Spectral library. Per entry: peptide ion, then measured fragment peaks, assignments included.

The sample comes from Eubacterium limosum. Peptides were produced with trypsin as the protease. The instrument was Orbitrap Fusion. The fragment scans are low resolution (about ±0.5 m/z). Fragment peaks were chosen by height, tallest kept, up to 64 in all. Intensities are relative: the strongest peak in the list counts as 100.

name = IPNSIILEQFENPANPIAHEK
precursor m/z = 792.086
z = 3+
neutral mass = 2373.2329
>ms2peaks
413.25 <3> "y3+"
484.31 <3> "y4+"
488.70 <6>
489.33 <5>
507.26 <5>
508.33 <4>
525.34 <6> "b5+"
537.51 <3>
546.05 <9> "y10++"
638.45 <11> "b6+"
639.51 <4> "b6+ M+1"
684.20 <3>
694.44 <18> "y6+"
695.38 <6> "y6+ M+1"
739.98 <5>
748.19 <9> "y13++"
748.91 <14>
749.51 <4>
751.89 <20>
752.58 <6>
754.81 <100> "y20+++"
756.02 <4>
757.05 <4>
757.98 <62>
761.46 <3>
762.45 <4>
766.12 <5>
766.81 <4>
771.78 <5>
775.51 <3>
780.75 <5>
781.49 <3>
808.50 <9> "y7+"
809.48 <5> "y7+ M+1"
812.68 <8> "y14++"
818.65 <3>
869.18 <19> "y15++"
870.00 <7>
879.51 <3> "y8+"
880.49 <6>
917.44 <3>
925.81 <41> "y16++"
926.53 <11>
927.19 <5>
976.58 <16> "y9+"
977.57 <10> "y9+ M+1"
978.64 <3>
982.35 <13> "y17++"
983.18 <5>
1008.69 <8> "b9+"
1009.69 <5> "b9+ M+1"
1025.82 <14> "y18++"
1026.61 <9>
1073.87 <5>
1082.88 <29> "y19++"
1083.78 <14>
1090.63 <6> "y10+"
1091.61 <6>
1131.41 <14> "y20++"
1132.34 <10>
1284.80 <5> "b11+"
1285.76 <5> "b11+ M+1"
1398.75 <7> "b12+"
1399.82 <6> "b12+ M+1"
//
Match probability: 99%

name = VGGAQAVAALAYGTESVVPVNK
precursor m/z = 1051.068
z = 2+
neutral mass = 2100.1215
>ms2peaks
457.31 <83> "y4+"
458.38 <8> "y4+ M+1"
556.40 <15> "y5+"
725.39 <5>
739.38 <4>
742.40 <7> "y7+"
825.54 <4>
826.40 <4>
835.12 <21>
836.06 <14>
838.61 <8> "b10+"
909.57 <14> "b11+"
910.69 <4> "b11+ M+1"
936.64 <8>
972.67 <8> "y9+"
998.33 <45>
999.11 <13>
1006.28 <13>
1007.24 <5>
1015.31 <10>
1016.16 <9>
1016.92 <58>
1029.60 <23> "y10+"
1030.62 <6> "y10+ M+1"
1033.65 <10>
1042.24 <6> "p-H2O++"
1072.69 <12> "b12+"
1073.61 <4> "b12+ M+1"
1099.62 <7>
1166.50 <4>
1192.68 <19> "y11+"
1193.75 <7> "y11+ M+1"
1237.60 <4>
1238.45 <4>
1257.64 <6>
1263.74 <18> "y12+"
1264.86 <7> "y12+ M+1"
1314.78 <5>
1326.82 <4>
1341.79 <5> "b15-H2O+"
1342.76 <4>
1359.74 <7>
1360.78 <6>
1376.82 <7> "y13+"
1385.16 <4>
1447.73 <8> "y14+"
1481.82 <50>
1482.83 <31>
1483.86 <14>
1484.80 <4>
1509.82 <6>
1515.89 <12>
1518.90 <10> "y15+"
1519.93 <4> "y15+ M+1"
1527.78 <15> "b17-H2O+"
1528.90 <5>
1545.84 <10> "b17+"
1614.90 <4>
1626.94 <35> "b18-H2O+"
1627.92 <10>
1644.91 <100> "b18+"
1645.91 <39> "b18+ M+1"
1646.82 <7>
1841.13 <4> "b20+"
//
Match probability: 99%